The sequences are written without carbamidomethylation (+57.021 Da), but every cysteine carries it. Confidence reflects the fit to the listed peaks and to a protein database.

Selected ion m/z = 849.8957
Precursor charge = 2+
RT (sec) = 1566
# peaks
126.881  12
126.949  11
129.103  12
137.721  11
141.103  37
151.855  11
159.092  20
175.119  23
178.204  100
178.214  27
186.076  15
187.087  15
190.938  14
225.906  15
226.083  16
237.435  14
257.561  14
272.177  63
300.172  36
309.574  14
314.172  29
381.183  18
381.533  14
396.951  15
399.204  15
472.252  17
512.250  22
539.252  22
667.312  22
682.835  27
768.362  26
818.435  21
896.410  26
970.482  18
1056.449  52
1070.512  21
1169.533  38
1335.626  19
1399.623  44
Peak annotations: y3 +M[+15.9949]SK 381.183 | y5 +SA 539.252 | y6 +Q 667.312 | y7 +T 768.362 | y8 +Q 896.410 | y9 +C 1056.449 | y10 +L 1169.533 | y12 +TE 1399.623 | b2 +LW 300.172 | y1-H2O 129.103 | y12-CH4SO 1335.626 | b4-H2O 512.250 | a2 272.177 | imm W 159.092
Call: LWTELCQTQSAM[+15.9949]SK [very high]
Elemental formula: C71H115N19O25S2; Cleavages seen: 8 of 13; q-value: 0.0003; Source protein: Ubiquitin carboxyl-terminal hydrolase 34 (USP34, Q70CQ2); Location: 3188-3201; Stretches of unproven order: L1-W2, T3-E4, S10-A11, M12-K14

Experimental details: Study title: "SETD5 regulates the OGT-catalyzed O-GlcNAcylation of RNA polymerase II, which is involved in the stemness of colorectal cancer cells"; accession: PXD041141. The sample comes from Homo sapiens. Cleaved with trypsin. Note that the data were acquired on Orbitrap Fusion Lumos with HCD fragmentation.